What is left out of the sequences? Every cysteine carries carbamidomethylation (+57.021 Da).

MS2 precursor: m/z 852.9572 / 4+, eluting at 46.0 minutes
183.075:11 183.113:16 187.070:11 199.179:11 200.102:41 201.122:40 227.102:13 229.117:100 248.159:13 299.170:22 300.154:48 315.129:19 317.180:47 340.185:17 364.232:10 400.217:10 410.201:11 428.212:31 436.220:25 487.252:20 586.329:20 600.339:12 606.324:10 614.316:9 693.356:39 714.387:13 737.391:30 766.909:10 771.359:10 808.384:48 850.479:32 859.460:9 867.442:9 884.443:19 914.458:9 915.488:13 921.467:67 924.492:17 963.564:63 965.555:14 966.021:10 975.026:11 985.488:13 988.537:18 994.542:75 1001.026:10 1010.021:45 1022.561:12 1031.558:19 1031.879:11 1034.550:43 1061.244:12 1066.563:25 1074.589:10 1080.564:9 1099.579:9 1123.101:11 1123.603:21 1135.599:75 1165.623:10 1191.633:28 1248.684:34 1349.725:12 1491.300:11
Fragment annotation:
* 248.159 = y2
* 436.220 = y4
* 606.324 = y6
* 693.356 = y7
* 808.384 = y8
* 921.467 = y9
* 1034.550 = y10
* 1135.599 = y11
* 1248.684 = y12
* 1349.725 = y13
* 1010.021 = y19²⁺
* 1066.563 = y20²⁺
* 1123.101 = y21²⁺
* 1191.633 = y22²⁺
* 1491.300 = y27²⁺
* 994.542 = y27³⁺
* 229.117 = b2
* 300.154 = b3
* 428.212 = b4
* 914.458 = b8
* 410.201 = b4-H2O
* 201.122 = a2
* 400.217 = a4
* 187.070 = int(DA)
* 200.102 = int(AQ)
* 227.102 = int(PE)
* 315.129 = int(DAQ)
* 340.185 = int(PEL)
* 364.232 = int(IHI)
* 487.252 = int(PELF)
* 600.339 = int(PELFI)
* 737.391 = int(PELFIH)
* 1123.603 = y21²⁺ M+1
Ranking:
  LDAQPELFIHIIPDKTNNTLTIIDSGIGMTK (almost certain, 99%)
Modified residues: none
Chemical formula: C152H250N38O48S
Theoretical neutral mass: 3407.8010 Da
Intensity explained: 67%
Bonds covered: 18 of 30
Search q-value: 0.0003
Residues the ladder does not order: L1-D2, P5-F8, P13-N18, G26-I27, G28-M29, T30-K31

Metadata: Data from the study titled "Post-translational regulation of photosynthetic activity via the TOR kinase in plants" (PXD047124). Organism: Nicotiana benthamiana. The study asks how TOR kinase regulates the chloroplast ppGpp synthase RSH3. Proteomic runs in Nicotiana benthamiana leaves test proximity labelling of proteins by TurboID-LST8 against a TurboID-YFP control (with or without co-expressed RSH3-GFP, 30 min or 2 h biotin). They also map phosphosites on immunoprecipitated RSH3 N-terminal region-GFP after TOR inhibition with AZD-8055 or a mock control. The sample: material: leaf; treatment: vehicle (DMSO). Proteins were subjected to digestion with trypsin. Spectra were acquired by HCD fragmentation; the instrument was Q Exactive.